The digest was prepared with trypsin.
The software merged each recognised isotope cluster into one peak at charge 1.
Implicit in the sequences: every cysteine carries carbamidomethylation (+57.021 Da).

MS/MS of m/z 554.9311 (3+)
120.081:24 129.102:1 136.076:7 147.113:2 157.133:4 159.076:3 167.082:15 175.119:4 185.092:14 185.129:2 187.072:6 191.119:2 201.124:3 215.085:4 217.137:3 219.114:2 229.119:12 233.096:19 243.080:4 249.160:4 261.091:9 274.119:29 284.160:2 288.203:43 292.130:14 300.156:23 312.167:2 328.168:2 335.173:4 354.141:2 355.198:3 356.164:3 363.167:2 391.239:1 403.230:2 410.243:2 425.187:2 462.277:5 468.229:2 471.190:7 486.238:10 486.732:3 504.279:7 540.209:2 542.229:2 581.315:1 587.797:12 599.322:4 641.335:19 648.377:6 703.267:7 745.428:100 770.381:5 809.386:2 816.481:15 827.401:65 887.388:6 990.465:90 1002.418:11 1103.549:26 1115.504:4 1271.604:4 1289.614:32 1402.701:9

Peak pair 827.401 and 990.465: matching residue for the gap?
The match is tyrosine (Y): gap 163.064, residue mass 163.063.

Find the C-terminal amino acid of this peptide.
Arginine, written R.

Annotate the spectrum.
  175.119 y1 +R
  288.203 y2 +L
  403.230 y3 +D
  504.279 y4 +T
  641.335 y5 +H
  770.381 y6 +E
  827.401 y7 +G
  990.465 y8 +Y
  1103.549 y9 +L
  587.797 y10 2+ +A
  1289.614 y11 +D
  1402.701 y12 +I
  261.091 b2 +EM
  312.167 y5-H2O 2+
  809.386 y7-H2O
  486.732 y8-H2O 2+
  1271.604 y11-H2O
  243.080 b2-H2O
  356.164 b3-H2O
  471.190 b4-H2O
  542.229 b5-H2O
  233.096 a2
  157.133 int(AL-CO)
  159.076 int(DA-CO)
  185.129 int(AL)
  187.072 int(DA)
  201.124 int(ID-CO)
  229.119 int(ID)
  300.156 int(IDA)
  354.141 int(HTD)
  136.076 immonium Y

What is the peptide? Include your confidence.
EMIDALYGEHTDLR - 99%